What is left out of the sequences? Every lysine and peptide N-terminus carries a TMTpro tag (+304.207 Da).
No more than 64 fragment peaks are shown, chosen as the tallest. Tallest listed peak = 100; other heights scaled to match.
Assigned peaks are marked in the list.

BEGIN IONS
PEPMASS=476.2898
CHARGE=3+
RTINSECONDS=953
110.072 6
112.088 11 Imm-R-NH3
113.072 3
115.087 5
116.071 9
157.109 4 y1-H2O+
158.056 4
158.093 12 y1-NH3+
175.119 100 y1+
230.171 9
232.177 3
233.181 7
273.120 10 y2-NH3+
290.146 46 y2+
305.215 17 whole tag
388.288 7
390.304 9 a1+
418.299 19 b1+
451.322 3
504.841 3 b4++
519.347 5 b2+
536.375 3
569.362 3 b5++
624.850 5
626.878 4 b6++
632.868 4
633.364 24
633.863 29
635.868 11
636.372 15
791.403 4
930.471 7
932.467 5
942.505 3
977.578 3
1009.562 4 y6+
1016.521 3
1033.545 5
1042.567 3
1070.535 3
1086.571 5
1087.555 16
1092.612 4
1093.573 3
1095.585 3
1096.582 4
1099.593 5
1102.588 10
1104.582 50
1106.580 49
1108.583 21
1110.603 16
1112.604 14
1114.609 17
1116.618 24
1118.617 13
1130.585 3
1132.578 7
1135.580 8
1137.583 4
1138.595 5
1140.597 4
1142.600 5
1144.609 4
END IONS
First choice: ITKGEDR
How sure: 95%
Modified residues: only the fixed ones
Elemental formula: C49[13C]14H109N13[15N]4O19
Calculated mass: 1425.8437 Da
Error: +2.7 ppm
Explained intensity: 34%
Backbone bonds with an ion: 5 of 6
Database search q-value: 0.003

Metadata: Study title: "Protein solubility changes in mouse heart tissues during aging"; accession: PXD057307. Sample from Mus musculus. The sample: material: heart tissue; fraction: 40. Enzymatic digestion was performed using trypsin. Fragmentation by HCD; spectra measured on Q Exactive HF.